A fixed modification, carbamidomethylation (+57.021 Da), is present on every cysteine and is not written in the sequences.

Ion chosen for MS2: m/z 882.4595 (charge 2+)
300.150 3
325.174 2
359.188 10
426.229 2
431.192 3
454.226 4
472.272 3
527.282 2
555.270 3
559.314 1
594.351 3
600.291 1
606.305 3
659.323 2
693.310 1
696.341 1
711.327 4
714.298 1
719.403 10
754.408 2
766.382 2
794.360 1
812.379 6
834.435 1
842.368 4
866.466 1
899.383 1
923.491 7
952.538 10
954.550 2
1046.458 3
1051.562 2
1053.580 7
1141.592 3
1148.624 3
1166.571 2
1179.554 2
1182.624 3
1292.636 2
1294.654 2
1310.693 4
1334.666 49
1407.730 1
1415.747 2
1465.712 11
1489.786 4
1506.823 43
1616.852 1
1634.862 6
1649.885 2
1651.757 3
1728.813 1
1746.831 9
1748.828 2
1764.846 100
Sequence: [Acetyl]-SQPVQETPAQALIPDK [0.99]
Chemical formula: C77H126N20O27 | Calculated mass: 1762.9101 Da | Mass error: -3.2 ppm | Intensity explained: 21% | Protein: Uncharacterized protein (PDIGIT_LOCUS13485, A0A9W4XQA0) | Location: 2-17 | Species: Periconia digitata | Measured neutral mass: 1762.904 Da
Explained peaks: 359.19 -> y3; 472.27 -> y4; 952.54 -> y9; 1053.58 -> y10; 1182.62 -> y11; 1310.69 -> y12; 1634.86 -> y15; 454.23 -> b4; 711.33 -> b6; 812.38 -> b7; 1179.55 -> b11; 1292.64 -> b12; 1489.79 -> y14-NH3; 1616.85 -> y15-H2O; 693.31 -> b6-H2O; 794.36 -> b7-H2O; 426.23 -> a4; 555.27 -> internal-PVQET

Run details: Material from Periconia digitata was analysed. The digestion used trypsin. Instrument for these spectra: timsTOF Pro.